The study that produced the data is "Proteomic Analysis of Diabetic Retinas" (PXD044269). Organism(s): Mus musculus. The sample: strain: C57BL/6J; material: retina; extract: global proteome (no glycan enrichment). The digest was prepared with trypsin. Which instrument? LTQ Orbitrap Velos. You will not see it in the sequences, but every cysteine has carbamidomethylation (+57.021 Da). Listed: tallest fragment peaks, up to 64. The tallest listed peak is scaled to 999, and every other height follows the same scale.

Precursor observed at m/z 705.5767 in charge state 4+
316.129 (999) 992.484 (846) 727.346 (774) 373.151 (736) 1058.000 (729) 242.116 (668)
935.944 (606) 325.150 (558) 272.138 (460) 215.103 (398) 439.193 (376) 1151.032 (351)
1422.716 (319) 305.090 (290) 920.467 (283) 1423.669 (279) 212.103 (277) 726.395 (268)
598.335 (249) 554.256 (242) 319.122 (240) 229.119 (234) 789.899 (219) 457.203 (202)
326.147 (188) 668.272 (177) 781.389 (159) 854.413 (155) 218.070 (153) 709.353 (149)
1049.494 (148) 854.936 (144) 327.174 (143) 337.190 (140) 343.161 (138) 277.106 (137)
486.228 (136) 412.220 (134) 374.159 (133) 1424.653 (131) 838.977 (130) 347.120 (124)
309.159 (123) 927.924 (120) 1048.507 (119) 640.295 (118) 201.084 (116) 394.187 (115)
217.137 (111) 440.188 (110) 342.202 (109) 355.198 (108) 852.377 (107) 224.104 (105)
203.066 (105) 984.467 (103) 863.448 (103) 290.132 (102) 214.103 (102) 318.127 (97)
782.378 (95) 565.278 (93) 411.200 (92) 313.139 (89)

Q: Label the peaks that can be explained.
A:
| m/z | ion |
|---|---|
| 598.335 | y4 |
| 726.395 | y5 +Q |
| 863.448 | y6 +H |
| 920.467 | y7 +G |
| 1048.507 | y8 +Q |
| 1422.716 | y11 +PNY |
| 789.899 | y12++ +R |
| 854.413 | y13++ +E |
| 935.944 | y14++ +Y |
| 992.484 | y15++ +L |
| 1058.000 | y16++ +M |
| 1151.032 | y17++ +W |
| 215.103 | b2 +VD |
| 709.353 | y5-NH3 |
| 781.389 | y12-NH3++ |
| 1049.494 | y16-NH3++ |
| 305.090 | int(SGC) |
| 439.193 | int(QYF) |

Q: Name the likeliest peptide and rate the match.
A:
1. VDSGCWMLYERPNYQGHQYFLR (confidence 0.99)

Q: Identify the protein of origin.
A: Gamma-crystallin B (Crygb, P04344), residues 38 to 59; the same sequence is also encoded elsewhere (other genes: 1).

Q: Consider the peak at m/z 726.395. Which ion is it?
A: m/z 726.395: y5, the last 5 residues (QYFLR), charge 1+.

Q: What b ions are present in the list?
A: b2.

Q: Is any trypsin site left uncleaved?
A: Zero missed sites.